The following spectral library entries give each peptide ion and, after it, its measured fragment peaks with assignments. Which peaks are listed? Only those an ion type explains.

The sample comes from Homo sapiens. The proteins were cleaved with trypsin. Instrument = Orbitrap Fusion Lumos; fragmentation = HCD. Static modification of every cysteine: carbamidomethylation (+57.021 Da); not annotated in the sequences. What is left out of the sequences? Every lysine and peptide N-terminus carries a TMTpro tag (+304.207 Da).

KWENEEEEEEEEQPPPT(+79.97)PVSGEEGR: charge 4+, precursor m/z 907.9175
  830.40; 100 (y8)
  651.79; 92 (y12²⁺)
  602.80; 87 (y12-H3PO4²⁺)
  970.97; 82 (b10²⁺)
  1035.49; 74 (b11²⁺)
  1164.04; 74 (b13²⁺)
  1100.01; 73 (b12²⁺)
  841.93; 72 (b8²⁺)
  777.41; 62 (b7²⁺)
  1204.59; 58 (y12-H3PO4)
  1010.49; 51 (y10-H3PO4)
  712.89; 46 (b6²⁺)
  603.26; 43 (y11²⁺)
  241.08; 33 (int. EE-H2O)
  259.09; 28 (int. EE)
  1107.54; 27 (y11-H3PO4)
  1302.57; 23 (y12)
  648.36; 20 (b5²⁺)
  634.28; 20 (y6)
  1205.52; 19 (y11)
  554.27; 18 (y11-H3PO4²⁺)
  473.18; 15 (int. PPPT(+79.97))
  370.12; 13 (int. EEE-H2O)
  1155.04; 13 (b13-H2O²⁺)
  913.43; 13 (y9-H3PO4)
  526.82; 11 (b3²⁺)
  583.84; 10 (b4²⁺)
  232.14; 10 (y2)
  1108.46; 10 (y10)
  961.96; 10 (b10-H2O²⁺)
  240.10; 9 (int. EQ-H2O)
  1091.01; 9 (b12-H2O²⁺)
  388.13; 9 (int. EEE)
  376.13; 8 (int. PPT(+79.97))
  457.22; 8 (y9-H3PO4²⁺)
  361.18; 8 (y3)
  547.25; 7 (y5)
  737.52; 7 (b1)
  258.11; 7 (int. EQ)
Est. probability: 99%